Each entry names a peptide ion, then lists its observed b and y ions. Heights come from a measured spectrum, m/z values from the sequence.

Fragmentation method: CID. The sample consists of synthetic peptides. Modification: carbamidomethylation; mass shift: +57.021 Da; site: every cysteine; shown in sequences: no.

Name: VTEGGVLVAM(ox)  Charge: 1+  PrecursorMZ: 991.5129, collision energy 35
(330.166 8) b3
(336.159 25) y3
(387.187 9) b4
(444.209 41) b5
(449.243 167) y4
(543.277 83) b6
(548.311 20) y5
(605.333 27) y6
(656.361 543) b7
(662.354 123) y7
(755.430 1000) b8
(791.397 112) y8
(826.467 656) b9
(892.444 14) y9

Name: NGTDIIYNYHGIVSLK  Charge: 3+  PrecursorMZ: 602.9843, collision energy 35
(172.072 5) b2
(260.197 4) y2
(273.119 37) b3
(280.194 1) y5^2+
(347.229 15) y3
(377.235 24) y7^2+
(388.146 43) b4
(446.297 14) y4
(458.766 61) y8^2+
(501.230 54) b5
(515.788 316) y9^2+
(559.381 114) y5
(596.275 22) b10^2+
(597.319 428) y10^2+
(614.314 14) b6
(616.403 49) y6
(624.786 5) b11^2+
(653.861 960) y11^2+
(710.403 332) y12^2+
(753.462 29) y7
(767.917 1000) y13^2+
(777.378 10) b7
(818.441 321) y14^2+
(830.920 91) b15^2+
(846.951 114) y15^2+
(891.421 2) b8
(916.525 22) y8
(1030.568 8) y9
(1054.484 1) b9
(1193.631 2) y10
(1306.715 1) y11

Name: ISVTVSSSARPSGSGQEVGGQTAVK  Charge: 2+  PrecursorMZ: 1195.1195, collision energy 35
(401.239 13) b4
(418.266 43) y4
(500.308 10) b5
(546.325 15) y5
(580.799 7) y12^2+
(587.340 6) b6
(603.346 60) y6
(615.328 13) b13^2+
(660.367 231) y7
(674.372 11) b7
(687.355 2) b15^2+
(701.352 6) y15^2+
(751.384 10) b16^2+
(759.436 211) y8
(761.404 11) b8
(779.403 15) y16^2+
(814.921 19) y17^2+
(815.905 14) b17^2+
(832.441 16) b9
(858.437 39) y18^2+
(865.439 17) b18^2+
(888.479 89) y9
(893.950 4) b19^2+
(901.953 45) y19^2+
(922.461 37) b20^2+
(945.469 113) y20^2+
(986.490 69) b21^2+
(988.542 1000) b10
(995.003 90) y21^2+
(1016.537 19) y10
(1037.014 84) b22^2+
(1045.527 197) y22^2+
(1072.533 69) b23^2+
(1073.559 97) y11
(1085.595 60) b11
(1095.062 129) y23^2+
(1122.067 92) b24^2+
(1138.578 85) y24^2+
(1160.591 55) y12
(1217.612 79) y13
(1229.648 61) b13
(1304.644 13) y14
(1316.680 120) b14
(1373.702 62) b15
(1401.697 641) y15
(1501.760 224) b16
(1557.798 181) y16
(1628.835 105) y17
(1630.803 678) b17
(1715.867 92) y18
(1729.871 694) b18
(1786.893 137) b19
(1802.899 109) y19
(1843.914 95) b20
(1889.931 226) y20
(1971.973 199) b21
(1989.000 40) y21

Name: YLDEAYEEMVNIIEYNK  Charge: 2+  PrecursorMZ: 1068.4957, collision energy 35
(392.182 15) b3
(424.219 341) y3
(496.774 11) y8^2+
(521.224 91) b4
(553.262 793) y4
(562.294 4) y9^2+
(592.261 64) b5
(666.346 632) y5
(691.337 24) y11^2+
(755.325 137) b6
(772.869 53) y12^2+
(779.430 189) y6
(808.387 83) y13^2+
(884.367 240) b7
(893.473 1000) y7
(930.422 80) y15^2+
(992.541 514) y8
(1013.410 287) b8
(1123.582 582) y9
(1144.450 342) b9
(1243.519 528) b10
(1252.624 525) y10
(1357.562 129) b11
(1381.667 435) y11
(1470.646 401) b12
(1544.730 420) y12
(1583.730 401) b13
(1615.767 102) y13
(1712.772 228) b14
(1744.810 56) y14
(1859.837 4) y15
(1875.836 106) b15
(1972.921 15) y16
(1989.879 40) b16

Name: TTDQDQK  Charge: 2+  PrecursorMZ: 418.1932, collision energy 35
(147.113 266) y1
(203.103 284) b2
(275.171 272) y2
(317.146 343) y5^2+
(318.130 217) b3
(367.669 149) y6^2+
(390.198 1000) y3
(446.188 239) b4
(518.257 295) y4
(561.215 416) b5
(633.284 730) y5
(689.274 61) b6
(734.332 141) y6

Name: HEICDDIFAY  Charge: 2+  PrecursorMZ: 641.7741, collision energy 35
(182.081 12) y1
(253.118 78) y2
(267.109 3) b2
(328.129 2) b5^2+
(380.193 5) b3
(385.642 3) b6^2+
(400.187 78) y3
(442.184 24) b7^2+
(513.271 20) y4
(515.719 365) b8^2+
(540.224 8) b4
(551.237 1000) b9^2+
(628.298 7) y5
(655.250 6) b5
(743.325 4) y6
(770.277 15) b6
(883.361 207) b7
(903.355 6) y7
(1016.439 1) y8
(1030.430 199) b8
(1101.467 186) b9
(1145.482 1) y9

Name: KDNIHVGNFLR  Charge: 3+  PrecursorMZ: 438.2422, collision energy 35
(144.605 1) y2^2+
(175.119 65) y1
(218.139 2) y3^2+
(236.132 1) b4^2+
(244.129 14) b2
(275.161 8) y4^2+
(288.203 51) y2
(303.672 4) y5^2+
(304.661 281) b5^2+
(353.206 311) y6^2+
(354.195 190) b6^2+
(358.172 6) b3
(382.706 71) b7^2+
(421.735 134) y7^2+
(435.271 4) y3
(439.728 1) b8^2+
(471.256 75) b4
(478.277 36) y8^2+
(513.262 26) b9^2+
(535.299 208) y9^2+
(549.314 208) y4
(569.804 41) b10^2+
(592.812 754) y10^2+
(606.336 1000) y5
(608.315 370) b5
(705.404 411) y6
(707.383 27) b6
(764.405 3) b7
(842.463 36) y7
(878.448 1) b8
(955.547 2) y8
(1025.516 1) b9

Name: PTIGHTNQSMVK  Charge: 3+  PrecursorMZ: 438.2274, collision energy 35
(147.113 96) y1
(189.114 19) y3^2+
(199.108 265) b2
(232.631 29) y4^2+
(246.181 80) y2
(253.640 66) b5^2+
(304.164 74) b6^2+
(312.192 25) b3
(353.681 197) y6^2+
(361.185 147) b7^2+
(369.213 55) b4
(377.222 154) y3
(404.205 280) y7^2+
(464.254 169) y4
(468.730 49) b9^2+
(472.735 126) y8^2+
(501.245 246) y9^2+
(506.272 188) b5
(534.251 443) b10^2+
(557.787 812) y10^2+
(583.785 101) b11^2+
(592.312 516) y5
(607.320 338) b6
(608.311 1000) y11^2+
(706.355 582) y6
(721.363 49) b7
(807.403 82) y7
(849.421 19) b8
(936.453 13) b9
(1001.483 18) y9
(1067.494 9) b10

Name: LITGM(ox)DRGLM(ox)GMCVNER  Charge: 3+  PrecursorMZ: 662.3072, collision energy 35
(227.175 59) b2
(259.140 20) y4^2+
(304.162 36) y2
(328.223 46) b3
(339.155 70) y5^2+
(385.245 41) b4
(402.208 58) b7^2+
(418.204 134) y3
(430.718 52) b8^2+
(433.186 37) y7^2+
(487.260 34) b9^2+
(506.704 143) y8^2+
(517.273 138) y4
(532.280 76) b5
(563.246 160) y9^2+
(589.289 139) b11^2+
(591.757 105) y10^2+
(647.307 113) b6
(669.807 26) y11^2+
(677.304 123) y5
(727.321 30) y12^2+
(800.839 51) y13^2+
(808.344 70) y6
(829.349 231) y14^2+
(841.380 30) b15^2+
(860.429 26) b8
(865.365 625) y7
(879.873 1000) y15^2+
(936.415 35) y16^2+
(973.514 20) b9
(1012.401 92) y8
(1120.549 18) b10
(1177.570 46) b11
(1182.506 2) y10
(1308.611 2) b12

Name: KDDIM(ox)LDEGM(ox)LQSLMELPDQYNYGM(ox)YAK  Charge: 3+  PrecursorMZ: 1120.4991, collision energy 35
(359.156 11) b3
(381.213 23) y3
(424.197 3) b7^2+
(431.692 11) y7^2+
(472.240 30) b4
(513.224 18) y8^2+
(517.229 28) b9^2+
(528.249 16) y4
(577.253 10) y9^2+
(585.270 89) y5
(590.747 20) b10^2+
(619.276 51) b5
(634.766 18) y10^2+
(647.289 1) b11^2+
(683.293 185) y11^2+
(732.360 56) b6
(739.835 73) y12^2+
(748.333 66) y6
(754.834 33) b13^2+
(804.356 41) y13^2+
(811.376 68) b14^2+
(847.387 63) b7
(862.376 127) y7
(869.876 96) y14^2+
(926.418 71) y15^2+
(941.418 250) b16^2+
(976.429 127) b8
(997.960 87) b17^2+
(1025.440 119) y8
(1033.451 60) b9
(1046.486 112) b18^2+
(1090.506 154) y18^2+
(1153.498 166) y9
(1180.486 32) b10
(1192.534 48) y20^2+
(1249.560 68) b21^2+
(1257.055 57) y21^2+
(1268.525 57) y10
(1293.570 78) b11
(1306.582 51) b22^2+
(1314.569 37) y22^2+
(1365.578 1000) y11
(1416.624 75) b24^2+
(1421.629 53) b12
(1444.629 25) y24^2+
(1478.662 156) y12
(1508.661 35) b13
(1558.684 34) y26^2+
(1571.674 50) b26^2+
(1607.705 133) y13
(1621.745 59) b14
(1738.745 24) y14
(1752.785 19) b15
(1851.829 9) y15
(1881.828 22) b16
(1938.861 10) y16
(1994.912 23) b17

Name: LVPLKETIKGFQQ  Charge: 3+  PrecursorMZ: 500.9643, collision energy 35
(147.076 7) y1
(213.160 172) b2
(275.135 2) y2
(276.199 1) b5^2+
(310.213 1) b3
(340.721 1) b6^2+
(391.245 1) b7^2+
(411.229 7) y7^2+
(422.203 1) y3
(447.787 8) b8^2+
(475.751 1) y8^2+
(479.225 8) y4
(511.834 3) b9^2+
(539.798 3) y9^2+
(540.345 3) b10^2+
(551.392 1) b5
(596.340 4) y10^2+
(607.320 8) y5
(613.879 4) b11^2+
(644.867 1000) y11^2+
(677.908 99) b12^2+
(680.434 1) b6
(694.401 4) y12^2+
(720.404 1) y6
(781.482 2) b7
(821.452 1) y7
(894.566 2) b8
(950.494 1) y8
(1226.751 1) b11

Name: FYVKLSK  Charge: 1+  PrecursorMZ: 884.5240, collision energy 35
(311.139 240) b2
(347.229 70) y3
(410.207 224) b3
(475.324 168) y4
(538.302 242) b4
(574.392 151) y5
(651.386 1000) b5
(737.456 22) y6
(738.419 612) b6

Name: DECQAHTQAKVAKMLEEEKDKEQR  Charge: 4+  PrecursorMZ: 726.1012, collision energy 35
(225.786 18) y5^3+
(245.077 65) b2
(268.484 10) y6^3+
(280.661 9) y4^2+
(303.178 300) y2
(338.175 27) y5^2+
(354.512 12) y8^3+
(371.135 11) b6^2+
(390.505 10) b10^3+
(397.526 17) y9^3+
(402.222 63) y6^2+
(405.107 88) b3
(421.659 7) b7^2+
(432.220 69) y3
(435.221 12) y10^3+
(447.207 9) b12^3+
(466.743 126) y7^2+
(478.901 15) y11^3+
(485.688 18) b8^2+
(521.206 17) b9^2+
(531.265 134) y8^2+
(533.166 29) b4
(533.585 29) b14^3+
(545.279 32) y13^3+
(560.315 317) y4
(571.280 17) b15^3+
(578.301 124) y14^3+
(585.254 51) b10^2+
(595.786 50) y9^2+
(604.203 96) b5
(614.294 16) b16^3+
(621.000 63) y15^3+
(634.788 157) b11^2+
(644.679 112) y16^3+
(652.328 84) y10^2+
(670.307 92) b12^2+
(675.342 289) y5
(687.365 269) y17^3+
(700.323 170) b18^3+
(717.848 263) y11^2+
(734.354 41) b13^2+
(741.262 105) b6
(743.021 86) b19^3+
(766.734 459) y19^3+
(781.896 346) y12^2+
(790.413 482) y20^3+
(799.874 52) b14^2+
(803.437 111) y6
(817.414 598) y13^2+
(824.062 104) b21^3+
(833.099 105) y21^3+
(842.310 65) b7
(856.416 66) b15^2+
(866.949 1000) y14^2+
(867.076 1000) b22^3+
(909.762 50) b23^3+
(920.938 189) b16^2+
(929.457 34) y23^3+
(930.996 144) y15^2+
(932.480 128) y7
(966.515 147) y16^2+
(970.368 79) b8
(985.459 221) b17^2+
(1030.544 75) y17^2+
(1041.405 197) b9
(1049.980 157) b18^2+
(1061.522 64) y8
(1081.068 136) y18^2+
(1114.028 20) b19^2+
(1149.597 40) y19^2+
(1169.500 67) b10
(1171.541 24) b20^2+
(1185.116 18) y20^2+
(1190.565 40) y9
(1235.589 2) b21^2+
(1268.569 2) b11
(1300.110 1) b22^2+
(1303.649 24) y10
(1339.606 19) b12
(1393.682 1) y23^2+
(1434.689 11) y11
(1467.701 3) b13
(1562.784 1) y12
(1633.821 1) y13
(1732.890 1) y14

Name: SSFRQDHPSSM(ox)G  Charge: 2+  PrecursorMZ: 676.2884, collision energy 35
(223.075 26) y2
(310.107 66) y3
(361.167 22) b6^2+
(397.139 49) y4
(478.223 10) b8^2+
(478.241 10) b4
(494.192 637) y5
(515.722 26) y9^2+
(521.739 217) b9^2+
(565.255 78) b10^2+
(589.256 53) y10^2+
(606.299 123) b5
(631.250 235) y6
(632.772 21) y11^2+
(638.772 373) b11^2+
(721.326 295) b6
(858.385 1000) b7
(955.438 26) b8
(1030.437 18) y9
(1042.470 22) b9